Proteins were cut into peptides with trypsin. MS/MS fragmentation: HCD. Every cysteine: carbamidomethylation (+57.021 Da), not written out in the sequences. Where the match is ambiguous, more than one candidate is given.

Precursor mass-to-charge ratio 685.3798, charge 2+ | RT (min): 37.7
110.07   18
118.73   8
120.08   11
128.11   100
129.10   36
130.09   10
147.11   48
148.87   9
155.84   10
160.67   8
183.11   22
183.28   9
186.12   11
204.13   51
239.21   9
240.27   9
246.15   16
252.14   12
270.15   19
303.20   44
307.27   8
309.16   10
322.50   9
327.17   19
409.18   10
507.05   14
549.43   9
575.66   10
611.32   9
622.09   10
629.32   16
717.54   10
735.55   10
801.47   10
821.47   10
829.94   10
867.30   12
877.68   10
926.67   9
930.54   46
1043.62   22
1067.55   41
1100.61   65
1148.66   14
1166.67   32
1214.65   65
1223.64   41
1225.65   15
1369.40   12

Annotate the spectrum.
147.11: y1; 204.13: y2; 303.20: y3; 801.47: y7; 1100.61: y10; 1214.65: y11; 270.15: b2; 327.17: b3; 1067.55: b9; 1223.64: b11; 129.10: y1-H2O; 130.09: y1-NH3; 186.12: y2-H2O; 252.14: b2-H2O; 309.16: b3-H2O; 128.11: a1

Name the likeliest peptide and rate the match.
(+42.01)-LNGLENRVEVGK, good, 90%

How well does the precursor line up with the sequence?
Referenced to the computed m/z of 685.3753, the error is +6.5 ppm.

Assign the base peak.
m/z 128.11 is due to a1, that is, the first residue (L), charge 1+, minus CO.